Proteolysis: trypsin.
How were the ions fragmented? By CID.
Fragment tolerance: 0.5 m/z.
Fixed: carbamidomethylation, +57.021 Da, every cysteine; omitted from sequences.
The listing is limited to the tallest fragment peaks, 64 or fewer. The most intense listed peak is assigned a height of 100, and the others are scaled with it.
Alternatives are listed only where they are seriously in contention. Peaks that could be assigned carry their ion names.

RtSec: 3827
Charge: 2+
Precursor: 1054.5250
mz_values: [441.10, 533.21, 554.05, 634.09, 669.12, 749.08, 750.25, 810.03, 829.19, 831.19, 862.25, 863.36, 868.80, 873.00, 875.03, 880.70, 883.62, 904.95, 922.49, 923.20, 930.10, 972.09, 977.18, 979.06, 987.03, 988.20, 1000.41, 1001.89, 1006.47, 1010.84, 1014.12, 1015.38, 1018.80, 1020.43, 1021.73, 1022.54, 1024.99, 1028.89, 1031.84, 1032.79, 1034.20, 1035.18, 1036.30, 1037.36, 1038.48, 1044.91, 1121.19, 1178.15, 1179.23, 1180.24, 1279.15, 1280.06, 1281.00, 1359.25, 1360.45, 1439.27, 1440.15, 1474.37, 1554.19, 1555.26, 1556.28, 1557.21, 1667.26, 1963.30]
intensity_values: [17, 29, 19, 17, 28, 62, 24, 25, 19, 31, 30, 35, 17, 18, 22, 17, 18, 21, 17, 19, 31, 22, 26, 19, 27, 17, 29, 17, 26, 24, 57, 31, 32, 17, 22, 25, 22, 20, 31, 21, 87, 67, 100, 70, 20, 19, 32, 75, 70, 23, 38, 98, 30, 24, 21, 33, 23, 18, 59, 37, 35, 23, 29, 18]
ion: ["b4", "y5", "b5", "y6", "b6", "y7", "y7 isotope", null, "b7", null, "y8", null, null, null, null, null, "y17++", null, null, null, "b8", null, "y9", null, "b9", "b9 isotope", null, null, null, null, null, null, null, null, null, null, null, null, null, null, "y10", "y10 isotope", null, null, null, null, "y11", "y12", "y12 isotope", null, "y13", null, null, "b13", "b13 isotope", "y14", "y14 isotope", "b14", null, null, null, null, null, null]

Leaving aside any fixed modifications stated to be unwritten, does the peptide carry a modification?
No.

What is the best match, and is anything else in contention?
ILDVLDCTGSGDIDTSTVVK
Certainty: confident, 99%

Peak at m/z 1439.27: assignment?
It is y14 at m/z 1439.27: the last 14 residues (CTGSGDIDTSTVVK), charge 1+.

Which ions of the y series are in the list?
y5, y6, y7, y8, y9, y10, y11, y12, y13, y14 and y17.